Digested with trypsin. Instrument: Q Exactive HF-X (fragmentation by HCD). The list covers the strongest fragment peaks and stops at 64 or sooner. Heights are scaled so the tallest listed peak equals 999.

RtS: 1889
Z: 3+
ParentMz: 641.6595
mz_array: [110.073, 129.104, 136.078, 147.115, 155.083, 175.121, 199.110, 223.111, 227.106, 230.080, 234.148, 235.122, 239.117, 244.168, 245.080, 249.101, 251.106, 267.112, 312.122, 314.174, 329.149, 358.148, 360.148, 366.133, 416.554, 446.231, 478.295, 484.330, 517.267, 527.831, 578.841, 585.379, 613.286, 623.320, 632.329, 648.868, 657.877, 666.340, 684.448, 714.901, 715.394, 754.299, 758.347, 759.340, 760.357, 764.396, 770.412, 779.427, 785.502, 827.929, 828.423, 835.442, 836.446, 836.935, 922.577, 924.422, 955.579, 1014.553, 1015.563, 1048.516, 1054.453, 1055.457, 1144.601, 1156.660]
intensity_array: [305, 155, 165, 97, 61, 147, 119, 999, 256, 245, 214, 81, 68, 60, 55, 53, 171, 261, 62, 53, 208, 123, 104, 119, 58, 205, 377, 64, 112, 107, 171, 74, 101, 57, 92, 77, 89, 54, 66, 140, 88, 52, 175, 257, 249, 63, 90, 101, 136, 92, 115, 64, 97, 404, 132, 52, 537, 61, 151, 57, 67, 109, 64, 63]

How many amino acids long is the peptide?
17 amino acid residues.

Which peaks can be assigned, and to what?
- y1, 175.12
- y4, 484.33
- y5, 585.38
- y6, 684.45
- y7, 785.50
- y10(2+), 578.84
- y12(2+), 657.88
- y13(2+), 714.90
- y14(2+), 779.43
- y15(2+), 836.94
- b2, 251.11
- b3, 366.13
- y12-H2O(2+), 648.87
- y14-H2O(2+), 770.41
- y15-H2O(2+), 827.93
- y15-NH3(2+), 828.42
- a2, 223.11
- immonium H, 110.07
- immonium Y, 136.08

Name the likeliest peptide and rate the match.
SYDENGTPHHTVTPIVR
Match probability: 0.99

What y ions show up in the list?
y1, y4, y5, y6, y7, y10, y12, y13, y14 and y15.